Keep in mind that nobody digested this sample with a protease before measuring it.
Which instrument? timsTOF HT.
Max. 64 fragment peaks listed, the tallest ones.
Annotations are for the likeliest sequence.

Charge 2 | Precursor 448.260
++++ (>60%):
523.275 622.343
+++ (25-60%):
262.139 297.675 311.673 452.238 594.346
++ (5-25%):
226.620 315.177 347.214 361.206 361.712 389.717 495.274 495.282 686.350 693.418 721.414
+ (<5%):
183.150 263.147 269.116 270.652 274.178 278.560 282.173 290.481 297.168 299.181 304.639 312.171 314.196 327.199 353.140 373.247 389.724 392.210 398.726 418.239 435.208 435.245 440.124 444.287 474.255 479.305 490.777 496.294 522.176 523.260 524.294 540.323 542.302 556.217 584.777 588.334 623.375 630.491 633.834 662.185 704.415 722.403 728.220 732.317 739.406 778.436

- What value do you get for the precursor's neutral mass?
  894.505 Da. Working: subtract the proton mass 1.00728 from the m/z, then multiply by 2.

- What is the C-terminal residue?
  Valine, V.

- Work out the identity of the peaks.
  m/z 274.18: y3 +VGV
m/z 373.25: y4 +V
m/z 444.29: y5 +A
m/z 739.41: y8 +GTH
m/z 315.18: b3 +RGT
m/z 452.24: b4 +H
m/z 226.62: b4^2
m/z 523.28: b5 +A
m/z 262.14: b5^2
m/z 622.34: b6 +V
m/z 311.67: b6^2
m/z 721.41: b7 +V
m/z 361.21: b7^2
m/z 778.44: b8 +G
m/z 389.72: b8^2
m/z 297.17: b3-18
m/z 435.21: b4-17
m/z 495.28: a5
m/z 594.35: a6
m/z 693.42: a7

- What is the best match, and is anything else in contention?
  RGTHAVVGV 0.99